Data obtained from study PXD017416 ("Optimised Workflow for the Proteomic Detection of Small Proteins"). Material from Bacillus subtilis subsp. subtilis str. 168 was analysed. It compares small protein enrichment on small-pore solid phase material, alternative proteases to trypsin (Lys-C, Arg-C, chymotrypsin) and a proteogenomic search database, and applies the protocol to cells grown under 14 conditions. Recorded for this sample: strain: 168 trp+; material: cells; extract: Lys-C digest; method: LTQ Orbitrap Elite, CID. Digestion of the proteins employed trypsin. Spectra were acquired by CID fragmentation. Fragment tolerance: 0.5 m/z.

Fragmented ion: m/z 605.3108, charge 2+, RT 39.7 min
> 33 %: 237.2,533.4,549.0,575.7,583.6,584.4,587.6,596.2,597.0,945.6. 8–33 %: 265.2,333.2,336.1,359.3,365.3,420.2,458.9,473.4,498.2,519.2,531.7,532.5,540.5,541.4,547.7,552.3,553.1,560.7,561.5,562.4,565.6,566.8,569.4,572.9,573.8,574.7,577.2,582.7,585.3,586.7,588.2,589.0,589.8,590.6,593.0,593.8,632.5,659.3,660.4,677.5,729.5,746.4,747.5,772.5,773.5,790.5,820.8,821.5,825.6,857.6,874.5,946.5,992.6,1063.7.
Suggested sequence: TYAQNVISN[+0.9840]AK
How sure: 0.98
Mods: deamidation on N9
Molecular formula: C52H84N14O19
Calculated mass: 1208.6037 Da
Mass error: +2.8 ppm
Share of listed intensity explained: 36%
Cleavages seen: 9 of 10
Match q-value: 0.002
Source protein: Serine hydroxymethyltransferase (glyA, P39148)
Organism: Bacillus subtilis
Precursor neutral mass: 1208.607 Da
Stretches of unproven order: T1-Y2
Fragment ions: 237.2 -> a2; 265.2 -> b2; 333.2 -> y3; 336.1 -> b3; 420.2 -> y4; 473.4 -> y9++; 533.4 -> y5; 596.2 -> precursor-H2O++; 632.5 -> y6; 659.3 -> b6-H2O; 677.5 -> b6; 746.4 -> y7; 747.5 -> y7 isotope; 772.5 -> b7-H2O; 790.5 -> b7; 874.5 -> y8; 945.6 -> y9; 946.5 -> y9 isotope; 992.6 -> b9; 1063.7 -> b10